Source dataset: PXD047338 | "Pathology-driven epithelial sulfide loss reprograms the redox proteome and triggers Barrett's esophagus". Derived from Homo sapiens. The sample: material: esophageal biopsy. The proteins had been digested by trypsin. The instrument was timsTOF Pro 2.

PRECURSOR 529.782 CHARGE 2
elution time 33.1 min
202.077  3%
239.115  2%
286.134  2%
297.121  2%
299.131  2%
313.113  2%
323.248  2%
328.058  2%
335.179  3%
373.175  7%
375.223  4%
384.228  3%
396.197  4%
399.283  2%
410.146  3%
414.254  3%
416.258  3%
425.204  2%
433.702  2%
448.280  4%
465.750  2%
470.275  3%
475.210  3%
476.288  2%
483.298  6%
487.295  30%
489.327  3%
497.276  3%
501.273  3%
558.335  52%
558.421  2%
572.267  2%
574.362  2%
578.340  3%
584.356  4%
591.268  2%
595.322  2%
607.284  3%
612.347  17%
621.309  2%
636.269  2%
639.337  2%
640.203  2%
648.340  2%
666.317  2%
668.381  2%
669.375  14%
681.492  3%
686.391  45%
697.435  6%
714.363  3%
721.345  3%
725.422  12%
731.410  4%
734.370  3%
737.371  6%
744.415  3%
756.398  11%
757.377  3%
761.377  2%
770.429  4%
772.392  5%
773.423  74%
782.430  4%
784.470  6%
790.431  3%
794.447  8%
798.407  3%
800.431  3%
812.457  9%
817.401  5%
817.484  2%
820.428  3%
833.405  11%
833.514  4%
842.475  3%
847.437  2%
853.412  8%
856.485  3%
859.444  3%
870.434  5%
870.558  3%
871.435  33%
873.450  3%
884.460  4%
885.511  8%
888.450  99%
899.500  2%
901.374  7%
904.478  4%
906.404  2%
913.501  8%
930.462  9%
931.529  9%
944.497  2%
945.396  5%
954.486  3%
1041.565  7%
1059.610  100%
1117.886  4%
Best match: GLDSQAAQLR
ID confidence: 0.99
Modifications: none
Calculated monoisotopic mass: 1057.5516 Da
Matched intensity: 48%
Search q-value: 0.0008
Taxon: Homo sapiens
Precursor neutral mass: 1057.549 Da
Residues the ladder does not order: Q8-L9
What each peak is:
b_4: 373.175
y_3: 416.258
y_4-17: 470.275
y_4: 487.295
y_9^2: 501.273
y_5: 558.335
b_6: 572.267
y_6-17: 669.375
y_6: 686.391
y_7-17: 756.398
y_7: 773.423
y_8-18: 870.434
y_8-17: 871.435
b_9: 884.460
y_8: 888.450